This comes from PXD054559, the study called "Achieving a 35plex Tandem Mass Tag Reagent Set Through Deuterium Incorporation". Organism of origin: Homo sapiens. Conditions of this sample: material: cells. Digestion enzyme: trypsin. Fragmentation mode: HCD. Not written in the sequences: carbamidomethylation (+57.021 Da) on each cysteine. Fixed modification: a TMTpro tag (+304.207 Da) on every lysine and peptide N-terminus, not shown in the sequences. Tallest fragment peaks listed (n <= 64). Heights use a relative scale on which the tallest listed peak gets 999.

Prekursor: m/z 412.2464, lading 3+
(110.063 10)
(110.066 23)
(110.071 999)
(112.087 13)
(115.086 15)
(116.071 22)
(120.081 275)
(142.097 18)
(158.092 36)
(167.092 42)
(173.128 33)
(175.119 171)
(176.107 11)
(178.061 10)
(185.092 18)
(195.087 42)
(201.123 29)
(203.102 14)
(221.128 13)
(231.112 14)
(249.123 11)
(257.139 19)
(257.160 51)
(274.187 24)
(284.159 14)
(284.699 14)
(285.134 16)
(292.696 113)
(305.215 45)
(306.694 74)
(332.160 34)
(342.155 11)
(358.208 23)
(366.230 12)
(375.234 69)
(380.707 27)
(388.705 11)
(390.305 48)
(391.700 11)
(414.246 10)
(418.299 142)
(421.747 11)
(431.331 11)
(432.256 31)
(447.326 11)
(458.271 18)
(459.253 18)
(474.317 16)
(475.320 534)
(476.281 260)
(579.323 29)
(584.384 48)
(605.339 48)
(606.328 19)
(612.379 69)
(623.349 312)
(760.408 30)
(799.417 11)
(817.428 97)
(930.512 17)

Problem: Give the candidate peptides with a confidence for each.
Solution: LGHFTTVR [99%]

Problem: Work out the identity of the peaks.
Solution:
m/z 175.119: y1
m/z 274.187: y2
m/z 375.234: y3
m/z 476.281: y4
m/z 623.349: y5
m/z 760.408: y6
m/z 380.707: y6^2
m/z 817.428: y7
m/z 418.299: b1
m/z 475.320: b2
m/z 612.379: b3
m/z 306.694: b3^2
m/z 158.092: y1-NH3
m/z 257.160: y2-NH3
m/z 358.208: y3-NH3
m/z 458.271: y4-H2O
m/z 459.253: y4-NH3
m/z 605.339: y5-H2O
m/z 606.328: y5-NH3
m/z 799.417: y7-H2O
m/z 421.747: b5-H2O^2
m/z 390.305: a1
m/z 447.326: a2
m/z 584.384: a3
m/z 167.092: int GH-CO
m/z 173.128: int TV-CO
m/z 185.092: int TT-H2O
m/z 195.087: int GH
m/z 201.123: int TV
m/z 203.102: int TT
m/z 221.128: int FT-CO
m/z 231.112: int FT-H2O
m/z 249.123: int FT
m/z 257.139: int HF-CO
m/z 285.134: int HF
m/z 342.155: int GHF
m/z 110.071: Imm-H
m/z 112.087: Imm-R-NH3
m/z 120.081: Imm-F
m/z 305.215: whole tag

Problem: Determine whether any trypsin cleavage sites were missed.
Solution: The peptide contains none.

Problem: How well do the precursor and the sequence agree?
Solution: Expected m/z 412.2458; deviation +1.6 ppm.

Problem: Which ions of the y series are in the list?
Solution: y1, y2, y3, y4, y5, y6 and y7.